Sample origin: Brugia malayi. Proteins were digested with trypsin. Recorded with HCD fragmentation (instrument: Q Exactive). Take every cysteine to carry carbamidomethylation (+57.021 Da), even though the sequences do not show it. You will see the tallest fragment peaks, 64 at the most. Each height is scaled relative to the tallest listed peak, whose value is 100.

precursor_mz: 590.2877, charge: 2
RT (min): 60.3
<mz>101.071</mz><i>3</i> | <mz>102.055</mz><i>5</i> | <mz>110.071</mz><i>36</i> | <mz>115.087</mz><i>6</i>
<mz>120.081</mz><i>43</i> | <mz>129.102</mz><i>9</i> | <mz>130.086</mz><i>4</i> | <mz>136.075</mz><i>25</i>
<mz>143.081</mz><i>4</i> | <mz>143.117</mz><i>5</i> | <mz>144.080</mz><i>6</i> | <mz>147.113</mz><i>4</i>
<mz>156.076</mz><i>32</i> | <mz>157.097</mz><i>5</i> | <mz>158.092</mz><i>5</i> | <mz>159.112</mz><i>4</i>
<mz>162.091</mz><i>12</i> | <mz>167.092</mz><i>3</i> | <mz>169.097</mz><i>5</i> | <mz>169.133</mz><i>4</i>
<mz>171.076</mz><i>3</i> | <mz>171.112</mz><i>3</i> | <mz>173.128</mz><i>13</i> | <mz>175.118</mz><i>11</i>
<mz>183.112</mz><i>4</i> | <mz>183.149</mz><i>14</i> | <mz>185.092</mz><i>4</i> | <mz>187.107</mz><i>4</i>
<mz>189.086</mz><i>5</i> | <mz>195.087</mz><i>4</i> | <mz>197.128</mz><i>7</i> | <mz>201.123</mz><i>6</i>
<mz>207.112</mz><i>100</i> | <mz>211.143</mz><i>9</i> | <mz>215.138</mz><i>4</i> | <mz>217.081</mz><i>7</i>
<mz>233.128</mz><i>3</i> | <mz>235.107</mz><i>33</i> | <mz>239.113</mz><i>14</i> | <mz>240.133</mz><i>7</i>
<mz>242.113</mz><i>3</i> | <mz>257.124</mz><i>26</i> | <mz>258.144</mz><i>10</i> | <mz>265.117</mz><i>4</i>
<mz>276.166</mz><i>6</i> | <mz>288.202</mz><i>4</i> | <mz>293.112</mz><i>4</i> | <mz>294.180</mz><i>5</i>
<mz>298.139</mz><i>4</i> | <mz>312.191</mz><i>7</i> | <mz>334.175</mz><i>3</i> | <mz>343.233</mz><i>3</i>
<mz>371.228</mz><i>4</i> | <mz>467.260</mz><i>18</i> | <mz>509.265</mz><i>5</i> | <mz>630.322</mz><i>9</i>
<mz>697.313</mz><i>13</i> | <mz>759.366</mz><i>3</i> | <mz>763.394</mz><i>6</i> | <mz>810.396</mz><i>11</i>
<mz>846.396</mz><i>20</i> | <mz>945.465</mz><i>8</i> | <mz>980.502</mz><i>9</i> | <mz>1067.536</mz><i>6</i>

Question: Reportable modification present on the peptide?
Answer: No modification to report.

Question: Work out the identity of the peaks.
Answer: {"E immonium": 102.06, "H immonium": 110.07, "F immonium": 120.08, "Y immonium": 136.08, "y1": 156.08, "internal VS-28": 159.11, "internal VS-18": 169.10, "internal PI-28": 183.15, "internal VS": 187.11, "internal SE-28": 189.09, "internal IT-18": 197.13, "a2": 207.11, "internal PI": 211.14, "internal IT": 215.14, "internal SE": 217.08, "b2": 235.11, "y2-18": 239.11, "y2": 257.12, "internal EY-28": 265.12, "internal EY": 293.11, "internal PIT-18": 294.18, "internal PIT": 312.19, "b3": 334.18, "y4": 467.26, "y5": 630.32, "y6": 759.37, "y7": 846.40, "y8": 945.47}

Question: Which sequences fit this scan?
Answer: SFVSEYPITH, very strong

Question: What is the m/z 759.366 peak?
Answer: The peak at m/z 759.366 is y6: the last 6 residues (EYPITH), charge 1+.

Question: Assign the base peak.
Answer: mz=207.112; ion=a2; description=the first 2 residues (SF), charge 1+, minus CO

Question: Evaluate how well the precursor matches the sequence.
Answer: The m/z should be 590.2877 in theory, so the error is 0.0 ppm.

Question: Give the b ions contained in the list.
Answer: b2 and b3.